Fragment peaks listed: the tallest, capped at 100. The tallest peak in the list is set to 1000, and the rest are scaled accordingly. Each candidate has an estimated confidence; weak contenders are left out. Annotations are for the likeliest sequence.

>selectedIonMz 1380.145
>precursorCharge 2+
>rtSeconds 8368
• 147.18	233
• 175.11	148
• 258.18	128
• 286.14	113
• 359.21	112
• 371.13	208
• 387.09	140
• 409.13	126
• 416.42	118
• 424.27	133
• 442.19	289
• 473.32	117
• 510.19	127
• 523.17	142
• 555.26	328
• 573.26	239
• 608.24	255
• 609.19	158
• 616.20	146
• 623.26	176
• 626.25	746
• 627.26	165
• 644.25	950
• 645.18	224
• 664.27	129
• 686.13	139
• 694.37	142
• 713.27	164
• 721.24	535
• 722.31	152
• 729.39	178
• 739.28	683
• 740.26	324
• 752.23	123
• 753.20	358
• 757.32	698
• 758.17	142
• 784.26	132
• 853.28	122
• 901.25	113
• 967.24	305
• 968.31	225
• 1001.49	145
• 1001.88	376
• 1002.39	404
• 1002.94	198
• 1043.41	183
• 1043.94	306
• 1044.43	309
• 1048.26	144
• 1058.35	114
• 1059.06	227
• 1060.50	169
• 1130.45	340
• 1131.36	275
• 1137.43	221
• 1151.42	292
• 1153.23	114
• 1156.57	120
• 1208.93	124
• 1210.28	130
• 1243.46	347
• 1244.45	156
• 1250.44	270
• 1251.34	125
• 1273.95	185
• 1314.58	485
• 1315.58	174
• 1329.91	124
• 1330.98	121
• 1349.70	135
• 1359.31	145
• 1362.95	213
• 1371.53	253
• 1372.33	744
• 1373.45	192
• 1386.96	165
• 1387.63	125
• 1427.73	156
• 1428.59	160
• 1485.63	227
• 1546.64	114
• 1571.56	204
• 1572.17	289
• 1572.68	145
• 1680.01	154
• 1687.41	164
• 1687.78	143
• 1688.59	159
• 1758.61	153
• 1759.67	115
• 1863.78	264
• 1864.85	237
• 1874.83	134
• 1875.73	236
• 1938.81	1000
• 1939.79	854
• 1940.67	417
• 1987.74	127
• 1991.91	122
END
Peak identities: y1 +R (175.11), y3 +SM(ox) (409.13), y4 +N (523.17), y6 +TE (753.20), y8 +DV (967.24), y9 +Y (1130.45), y10 +L (1243.46), y11 +E (1372.33), y12 +L (1485.63), y14 +SD (1687.78), y15 +A (1758.61), y17^2 +PM(ox) (1002.39), y18^2 +L (1058.35), b4 (359.21), b6 +TL (573.26), b7 +A (644.25), b8 +L (757.32), b10 +PM(ox) (1001.49), b14 (1387.63), b5-H2O (442.19), b6-H2O (555.26), b7-H2O (626.25), b8-H2O (739.28), a7 (616.20), a8 (729.39), a11 (1044.43), b7-H2O 13C (627.26), b7 13C (645.18), b8-H2O 13C (740.26), b8 13C (758.17), y8 13C (968.31), y9 13C (1131.36), y10 13C (1244.45), y11 13C (1373.45), y14 13C (1688.59), y15 13C (1759.67)
Assignment: GAETTLALPM(ox)ASDLELYDVTENSM(ox)R [almost certain, 99%]
PTMs: oxidation on M10 and oxidation on M24
Elemental formula: C115H187N29O45S2
Intensity explained: 44%

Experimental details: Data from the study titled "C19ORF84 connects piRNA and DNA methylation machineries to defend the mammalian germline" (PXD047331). This one is from Mus musculus. The enzyme used for digestion was trypsin. Measured on Orbitrap Fusion Lumos (HCD). Fragments were measured at unit resolution, so match them within 0.5 m/z.